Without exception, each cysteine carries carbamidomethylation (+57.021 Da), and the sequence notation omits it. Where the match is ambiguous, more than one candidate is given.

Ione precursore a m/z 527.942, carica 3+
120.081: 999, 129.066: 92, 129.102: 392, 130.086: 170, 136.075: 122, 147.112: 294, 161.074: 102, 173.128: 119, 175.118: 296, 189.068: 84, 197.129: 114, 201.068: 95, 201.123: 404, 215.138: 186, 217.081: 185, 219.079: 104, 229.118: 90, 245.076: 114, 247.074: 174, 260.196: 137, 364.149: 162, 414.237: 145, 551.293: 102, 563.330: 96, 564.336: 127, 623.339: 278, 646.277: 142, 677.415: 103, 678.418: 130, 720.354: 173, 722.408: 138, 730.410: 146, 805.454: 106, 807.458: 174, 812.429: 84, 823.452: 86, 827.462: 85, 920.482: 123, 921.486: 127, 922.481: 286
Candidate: KQMEELTVSEFLK
Match probability: 0.99
Lower-ranked matches: -
Modified residues: none
Molecular formula: C70H116N16O23S
Calculated monoisotopic mass: 1580.8120 Da
Intensity explained: 37%
Cleavages seen: 5 of 12
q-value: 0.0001
Taxon: Mus musculus
Observed mass: 1580.804 Da
Order not shown by the fragments: K1-L6, S9-F11
Marked peaks: 120.081 b2-H2O^2, 129.102 y1-H2O, 130.086 y1-NH3, 147.112 y1, 260.196 y2, 364.149 internal SEF, 623.339 y5, 722.408 y6, 823.452 y7

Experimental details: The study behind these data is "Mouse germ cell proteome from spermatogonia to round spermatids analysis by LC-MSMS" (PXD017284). Derived from Mus musculus. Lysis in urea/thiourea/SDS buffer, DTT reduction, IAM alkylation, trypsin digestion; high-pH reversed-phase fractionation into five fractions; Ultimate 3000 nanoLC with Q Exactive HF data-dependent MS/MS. Conditions of this sample: material: male germ cells; fraction: fraction 2. Protease used: trypsin. Instrument: Q Exactive HF (fragmentation by HCD).